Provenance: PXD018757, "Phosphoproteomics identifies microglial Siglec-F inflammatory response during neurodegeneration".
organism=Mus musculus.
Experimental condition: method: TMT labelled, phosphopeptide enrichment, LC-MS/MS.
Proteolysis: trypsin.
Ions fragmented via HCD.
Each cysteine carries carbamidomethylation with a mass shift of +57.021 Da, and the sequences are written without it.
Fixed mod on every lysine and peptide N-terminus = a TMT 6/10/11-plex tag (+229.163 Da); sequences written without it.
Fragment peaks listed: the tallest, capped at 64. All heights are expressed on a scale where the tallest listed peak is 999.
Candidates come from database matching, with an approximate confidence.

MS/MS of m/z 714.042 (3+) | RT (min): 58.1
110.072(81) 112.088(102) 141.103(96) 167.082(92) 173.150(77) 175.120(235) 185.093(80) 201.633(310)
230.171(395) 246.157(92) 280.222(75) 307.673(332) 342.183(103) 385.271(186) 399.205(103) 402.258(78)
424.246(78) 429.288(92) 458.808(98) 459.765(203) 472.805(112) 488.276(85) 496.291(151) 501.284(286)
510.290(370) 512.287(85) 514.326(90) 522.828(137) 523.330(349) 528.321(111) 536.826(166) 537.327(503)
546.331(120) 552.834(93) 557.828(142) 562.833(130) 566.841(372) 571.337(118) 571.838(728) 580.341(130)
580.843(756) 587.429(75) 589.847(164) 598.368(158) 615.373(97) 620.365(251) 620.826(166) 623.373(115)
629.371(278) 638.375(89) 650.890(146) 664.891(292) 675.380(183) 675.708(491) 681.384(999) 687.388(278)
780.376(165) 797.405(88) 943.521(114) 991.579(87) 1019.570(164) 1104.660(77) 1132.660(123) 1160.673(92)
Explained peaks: 112.088 -> Imm-R-NH3, 175.120 -> y1+, 201.633 -> y3++, 230.171 -> cleaved tag, 246.157 -> y2+, 307.673 -> y5++, 342.183 -> y6-H3PO4++, 399.205 -> y7-H3PO4++, 402.258 -> y3+, 424.246 -> b6++, 459.765 -> b7++, 501.284 -> b8-H2O++, 510.290 -> b8++, 512.287 -> y9-H3PO4++, 557.828 -> b9-H2O++, 623.373 -> b10++, 681.384 -> parent-H3PO4+++, 797.405 -> y7-H3PO4+, 991.579 -> a8+, 1019.570 -> b8+, 1104.660 -> a9+, 1132.660 -> b9+
Interpretation: RLSSSSATLLNS(+79.97)PDRAR, 0.99
PTMs: phosphorylation on S12; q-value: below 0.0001; Source protein: Ensconsin (Map7, O88735); Residues: 198-214; Organism: Mus musculus; Observed mass: 2139.104 Da